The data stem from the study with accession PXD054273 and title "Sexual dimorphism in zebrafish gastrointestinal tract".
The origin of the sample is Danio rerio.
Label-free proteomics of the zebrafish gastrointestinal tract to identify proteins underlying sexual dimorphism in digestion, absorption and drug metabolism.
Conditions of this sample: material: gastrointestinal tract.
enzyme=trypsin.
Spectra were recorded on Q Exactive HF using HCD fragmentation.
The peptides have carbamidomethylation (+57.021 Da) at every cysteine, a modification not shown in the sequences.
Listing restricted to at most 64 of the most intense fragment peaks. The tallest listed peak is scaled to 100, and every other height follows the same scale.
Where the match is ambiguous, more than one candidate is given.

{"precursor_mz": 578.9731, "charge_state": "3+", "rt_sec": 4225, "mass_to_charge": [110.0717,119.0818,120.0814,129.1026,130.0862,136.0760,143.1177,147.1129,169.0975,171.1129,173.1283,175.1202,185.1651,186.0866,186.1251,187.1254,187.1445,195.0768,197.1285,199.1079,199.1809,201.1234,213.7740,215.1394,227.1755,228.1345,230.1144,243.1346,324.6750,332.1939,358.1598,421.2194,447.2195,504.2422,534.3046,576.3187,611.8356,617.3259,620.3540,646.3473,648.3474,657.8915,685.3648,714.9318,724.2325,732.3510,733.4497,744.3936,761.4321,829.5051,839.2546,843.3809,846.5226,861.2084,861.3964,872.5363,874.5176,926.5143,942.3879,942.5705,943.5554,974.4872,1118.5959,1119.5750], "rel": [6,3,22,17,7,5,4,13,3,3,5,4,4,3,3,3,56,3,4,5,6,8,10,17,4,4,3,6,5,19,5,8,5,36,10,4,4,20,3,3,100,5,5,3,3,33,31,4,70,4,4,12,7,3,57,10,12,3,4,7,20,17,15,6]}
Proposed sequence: RYTLNILEDLGDGQK (prob. 0.99)
Modifications: none; Theoretical neutral mass: 1733.8948 Da; Matched intensity: 74%; Backbone bonds with an ion: 11 of 14; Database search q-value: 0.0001; Organism: Danio rerio; Order not shown by the fragments: R1-T3, G13-Q14
Assigned peaks:
m/z 129.1026: y1-18
m/z 130.0862: y1-17
m/z 136.0760: imm. Y
m/z 143.1177: internal LG-28
m/z 147.1129: y1
m/z 171.1129: internal LG
m/z 186.0866: internal GQ
m/z 187.1445: internal TL-28
m/z 197.1285: internal TL-18
m/z 199.1809: internal IL-28
m/z 215.1394: internal TL
m/z 227.1755: internal IL
m/z 228.1345: internal LN
m/z 243.1346: internal LE
m/z 324.6750: b5^2+
m/z 332.1939: y3
m/z 358.1598: internal LED
m/z 421.2194: b3
m/z 447.2195: y4
m/z 504.2422: y5
m/z 534.3046: b4
m/z 617.3259: y6
m/z 620.3540: a5
m/z 648.3474: b5
m/z 732.3510: y7
m/z 761.4321: b6
m/z 843.3809: y8-18
m/z 846.5226: a7
m/z 861.3964: y8
m/z 874.5176: b7
m/z 974.4872: y9
m/z 1118.5959: b9